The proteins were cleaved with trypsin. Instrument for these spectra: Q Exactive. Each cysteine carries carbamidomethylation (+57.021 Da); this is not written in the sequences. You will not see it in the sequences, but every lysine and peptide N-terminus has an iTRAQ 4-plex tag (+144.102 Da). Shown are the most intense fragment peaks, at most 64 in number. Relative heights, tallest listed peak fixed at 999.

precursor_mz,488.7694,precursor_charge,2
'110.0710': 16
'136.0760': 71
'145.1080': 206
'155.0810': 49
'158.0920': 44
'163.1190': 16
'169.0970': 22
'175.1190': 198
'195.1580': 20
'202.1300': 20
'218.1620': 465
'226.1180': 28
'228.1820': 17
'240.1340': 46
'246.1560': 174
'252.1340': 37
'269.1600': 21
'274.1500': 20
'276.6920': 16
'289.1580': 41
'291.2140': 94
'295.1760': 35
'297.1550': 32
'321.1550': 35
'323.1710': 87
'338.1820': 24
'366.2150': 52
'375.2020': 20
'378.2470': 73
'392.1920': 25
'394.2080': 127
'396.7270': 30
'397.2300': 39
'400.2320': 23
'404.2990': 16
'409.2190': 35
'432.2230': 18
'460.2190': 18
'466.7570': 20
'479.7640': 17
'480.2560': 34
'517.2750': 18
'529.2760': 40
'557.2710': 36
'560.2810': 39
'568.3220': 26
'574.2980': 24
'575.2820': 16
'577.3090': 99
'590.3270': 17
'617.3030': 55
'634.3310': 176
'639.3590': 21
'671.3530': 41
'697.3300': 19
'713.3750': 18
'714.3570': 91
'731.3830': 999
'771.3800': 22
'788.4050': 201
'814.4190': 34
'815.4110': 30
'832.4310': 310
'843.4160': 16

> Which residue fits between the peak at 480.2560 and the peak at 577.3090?
The spacing comes out at 97.0530. That corresponds to proline (P), residue mass 97.0528.

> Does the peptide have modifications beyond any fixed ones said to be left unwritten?
No reportable modification.

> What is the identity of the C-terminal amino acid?
Arginine, written R.

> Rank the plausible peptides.
TPGPAAYR (prob. 99%)

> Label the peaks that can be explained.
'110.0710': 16 [unassigned]
'136.0760': 71 [Imm-Y]
'145.1080': 206 [intact tag]
'155.0810': 49 [PG internal]
'158.0920': 44 [y1-NH3]
'163.1190': 16 [unassigned]
'169.0970': 22 [PA internal]
'175.1190': 198 [y1]
'195.1580': 20 [unassigned]
'202.1300': 20 [unassigned]
'218.1620': 465 [a1]
'226.1180': 28 [GPA internal]
'228.1820': 17 [unassigned]
'240.1340': 46 [PAA internal]
'246.1560': 174 [b1]
'252.1340': 37 [PGP internal]
'269.1600': 21 [unassigned]
'274.1500': 20 [unassigned]
'276.6920': 16 [unassigned]
'289.1580': 41 [y5++]
'291.2140': 94 [unassigned]
'295.1760': 35 [unassigned]
'297.1550': 32 [GPAA internal]
'321.1550': 35 [y2-NH3]
'323.1710': 87 [PGPA internal]
'338.1820': 24 [y2]
'366.2150': 52 [unassigned]
'375.2020': 20 [unassigned]
'378.2470': 73 [unassigned]
'392.1920': 25 [y3-NH3]
'394.2080': 127 [PGPAA internal]
'396.7270': 30 [unassigned]
'397.2300': 39 [unassigned]
'400.2320': 23 [b3]
'404.2990': 16 [unassigned]
'409.2190': 35 [y3]
'432.2230': 18 [unassigned]
'460.2190': 18 [unassigned]
'466.7570': 20 [unassigned]
'479.7640': 17 [precursor-H2O++]
'480.2560': 34 [y4]
'517.2750': 18 [unassigned]
'529.2760': 40 [unassigned]
'557.2710': 36 [PGPAAY internal]
'560.2810': 39 [y5-NH3]
'568.3220': 26 [b5]
'574.2980': 24 [unassigned]
'575.2820': 16 [unassigned]
'577.3090': 99 [y5]
'590.3270': 17 [unassigned]
'617.3030': 55 [y6-NH3]
'634.3310': 176 [y6]
'639.3590': 21 [b6]
'671.3530': 41 [unassigned]
'697.3300': 19 [unassigned]
'713.3750': 18 [unassigned]
'714.3570': 91 [y7-NH3]
'731.3830': 999 [y7]
'771.3800': 22 [unassigned]
'788.4050': 201 [unassigned]
'814.4190': 34 [unassigned]
'815.4110': 30 [unassigned]
'832.4310': 310 [unassigned]
'843.4160': 16 [unassigned]